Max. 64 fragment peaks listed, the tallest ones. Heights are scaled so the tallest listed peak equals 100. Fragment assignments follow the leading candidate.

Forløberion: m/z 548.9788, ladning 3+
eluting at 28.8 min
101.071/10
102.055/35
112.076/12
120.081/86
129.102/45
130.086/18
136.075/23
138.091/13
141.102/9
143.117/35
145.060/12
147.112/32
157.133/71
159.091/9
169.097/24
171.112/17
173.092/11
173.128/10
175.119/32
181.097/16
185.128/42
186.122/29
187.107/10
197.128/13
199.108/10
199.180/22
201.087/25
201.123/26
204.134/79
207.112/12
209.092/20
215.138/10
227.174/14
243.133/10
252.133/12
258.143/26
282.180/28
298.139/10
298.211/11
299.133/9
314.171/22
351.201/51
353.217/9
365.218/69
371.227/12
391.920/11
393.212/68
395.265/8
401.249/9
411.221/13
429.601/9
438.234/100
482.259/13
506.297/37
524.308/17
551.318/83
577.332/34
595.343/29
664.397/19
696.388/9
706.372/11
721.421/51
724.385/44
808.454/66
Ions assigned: 102.055 a(1) | 120.081 immonium F | 129.102 y(1)-H2O | 130.086 y(1)-NH3 | 141.102 int(PA-CO) | 143.117 int(GI-CO) | 145.060 int(SG) | 147.112 y(1) | 157.133 int(AI-CO) | 169.097 int(PA) | 171.112 int(GI) | 173.092 int(AE-CO) | 173.128 int(IS-CO) | 185.128 int(AI) | 186.122 y(2)-H2O | 187.107 y(2)-NH3 | 199.108 a(2) | 199.180 int(IL-CO) | 201.087 int(AE) | 201.123 int(IS) | 204.134 y(2) | 209.092 b(2)-H2O | 215.138 int(EI-CO) | 227.174 int(IL) | 243.133 int(EI) | 258.143 int(ISG) | 282.180 int(PAI) | 298.139 b(3) | 298.211 int(AIL) | 314.171 int(LAE) | 351.201 y(3) | 371.227 int(ISGI) | 393.212 b(4)-H2O | 395.265 int(PAIL) | 411.221 b(4) | 438.234 y(4) | 506.297 b(5)-H2O | 524.308 b(5) | 551.318 y(5) | 577.332 b(6)-H2O | 595.343 b(6) | 664.397 y(6) | 696.388 a(7) | 706.372 b(7)-H2O | 721.421 y(7) | 724.385 b(7) | 808.454 y(8)
Candidates:
* EPAILAEISGIISFGK (0.99)
Matched intensity: 84%; Bonds covered: 13 of 15; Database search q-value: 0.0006; Observed mass: 1643.915 Da; Order not fixed by the main ion series: E1-A3

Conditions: Peptides were generated by digestion with trypsin. The peptide ions were fragmented by HCD; the mass spectrometer was Q Exactive HF.